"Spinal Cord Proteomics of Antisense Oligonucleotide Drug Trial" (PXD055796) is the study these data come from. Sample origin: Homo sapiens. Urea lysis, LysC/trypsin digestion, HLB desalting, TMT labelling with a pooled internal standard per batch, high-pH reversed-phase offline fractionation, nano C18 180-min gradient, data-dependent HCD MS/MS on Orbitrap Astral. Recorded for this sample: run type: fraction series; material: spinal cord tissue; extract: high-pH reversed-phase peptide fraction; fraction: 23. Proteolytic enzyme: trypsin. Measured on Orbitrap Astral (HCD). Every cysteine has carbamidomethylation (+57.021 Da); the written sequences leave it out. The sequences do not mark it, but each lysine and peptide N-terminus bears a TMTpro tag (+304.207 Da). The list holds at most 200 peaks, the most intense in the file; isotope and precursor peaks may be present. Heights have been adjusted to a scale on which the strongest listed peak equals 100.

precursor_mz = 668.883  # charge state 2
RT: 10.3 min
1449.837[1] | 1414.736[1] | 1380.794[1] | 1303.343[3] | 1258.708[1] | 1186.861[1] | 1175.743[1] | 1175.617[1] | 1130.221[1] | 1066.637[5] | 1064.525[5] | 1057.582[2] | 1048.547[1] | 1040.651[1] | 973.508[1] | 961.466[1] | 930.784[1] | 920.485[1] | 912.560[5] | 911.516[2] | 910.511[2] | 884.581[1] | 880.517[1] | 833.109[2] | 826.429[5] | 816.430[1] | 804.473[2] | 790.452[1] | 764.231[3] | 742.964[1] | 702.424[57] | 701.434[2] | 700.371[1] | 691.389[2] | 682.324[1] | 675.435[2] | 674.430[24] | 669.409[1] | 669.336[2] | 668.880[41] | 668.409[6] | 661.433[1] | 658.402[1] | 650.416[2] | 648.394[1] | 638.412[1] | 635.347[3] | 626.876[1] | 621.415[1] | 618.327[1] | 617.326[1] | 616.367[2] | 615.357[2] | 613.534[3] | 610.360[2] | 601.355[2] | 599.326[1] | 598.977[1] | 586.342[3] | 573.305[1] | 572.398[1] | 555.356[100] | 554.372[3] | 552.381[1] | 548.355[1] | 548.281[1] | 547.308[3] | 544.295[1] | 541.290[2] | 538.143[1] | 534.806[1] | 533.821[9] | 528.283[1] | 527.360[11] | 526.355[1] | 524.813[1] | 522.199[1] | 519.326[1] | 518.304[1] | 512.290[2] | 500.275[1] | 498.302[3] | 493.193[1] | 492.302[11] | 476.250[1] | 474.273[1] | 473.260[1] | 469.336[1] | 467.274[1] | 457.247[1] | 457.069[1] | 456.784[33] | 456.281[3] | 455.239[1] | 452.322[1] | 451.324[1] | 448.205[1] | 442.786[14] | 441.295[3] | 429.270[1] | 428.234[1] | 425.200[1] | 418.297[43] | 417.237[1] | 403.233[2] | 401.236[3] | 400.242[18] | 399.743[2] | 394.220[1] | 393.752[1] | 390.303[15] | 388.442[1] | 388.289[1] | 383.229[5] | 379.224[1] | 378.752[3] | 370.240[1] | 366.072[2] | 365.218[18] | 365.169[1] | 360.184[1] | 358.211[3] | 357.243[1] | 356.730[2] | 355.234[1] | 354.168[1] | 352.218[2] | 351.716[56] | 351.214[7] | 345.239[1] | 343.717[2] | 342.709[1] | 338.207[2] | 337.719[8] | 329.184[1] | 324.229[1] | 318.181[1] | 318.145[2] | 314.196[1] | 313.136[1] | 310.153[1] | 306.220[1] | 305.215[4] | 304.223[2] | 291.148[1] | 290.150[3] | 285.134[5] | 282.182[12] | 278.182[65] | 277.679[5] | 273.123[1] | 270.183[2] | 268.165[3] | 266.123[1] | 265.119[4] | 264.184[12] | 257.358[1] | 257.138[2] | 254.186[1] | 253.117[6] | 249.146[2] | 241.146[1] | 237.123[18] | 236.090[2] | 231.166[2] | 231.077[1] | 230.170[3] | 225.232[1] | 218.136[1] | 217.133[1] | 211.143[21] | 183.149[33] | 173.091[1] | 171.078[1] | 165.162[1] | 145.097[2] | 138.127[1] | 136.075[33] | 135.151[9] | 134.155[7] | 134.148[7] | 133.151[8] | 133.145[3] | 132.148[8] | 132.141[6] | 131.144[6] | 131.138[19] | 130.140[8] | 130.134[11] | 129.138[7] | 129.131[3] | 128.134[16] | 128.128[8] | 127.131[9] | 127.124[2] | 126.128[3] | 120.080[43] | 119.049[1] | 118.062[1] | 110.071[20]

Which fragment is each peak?
253.117 → y2 +YA
354.168 → y3 +T
425.200 → y4 +A
418.297 → b1 +I
555.356 → b2 +H
702.424 → b3 +F
400.242 → b4++ +P
912.560 → b5 +L
456.784 → b5++
492.302 → b6++ +A
617.326 → y6-H2O
1066.637 → b7-H2O
533.821 → b7-H2O++
615.357 → b8-H2O++
390.303 → a1
527.360 → a2
674.430 → a3
668.880 → precursor++
145.097 → AT-CO internal
173.091 → AT internal
183.149 → PL-CO internal
211.143 → PL internal
237.123 → TY-CO internal
257.138 → HF-CO internal
265.119 → TY internal
282.182 → PLA internal
285.134 → HF internal
358.211 → FPL internal
383.229 → PLAT internal
110.071 → imm(H)
120.080 → imm(F)
136.075 → imm(Y)
305.215 → whole tag
126.128 → tag reporter
127.124 → tag reporter
127.131 → tag reporter
128.128 → tag reporter
128.134 → tag reporter
129.131 → tag reporter
129.138 → tag reporter
130.134 → tag reporter
130.140 → tag reporter
131.138 → tag reporter
131.144 → tag reporter
132.141 → tag reporter
132.148 → tag reporter
133.145 → tag reporter
133.151 → tag reporter
134.148 → tag reporter
134.155 → tag reporter
135.151 → tag reporter
266.123 → TY internal M+1
306.220 → whole tag M+1
675.435 → a3 M+1

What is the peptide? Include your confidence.
IHFPLATYA
ID confidence: 99%
Alternatives: none in contention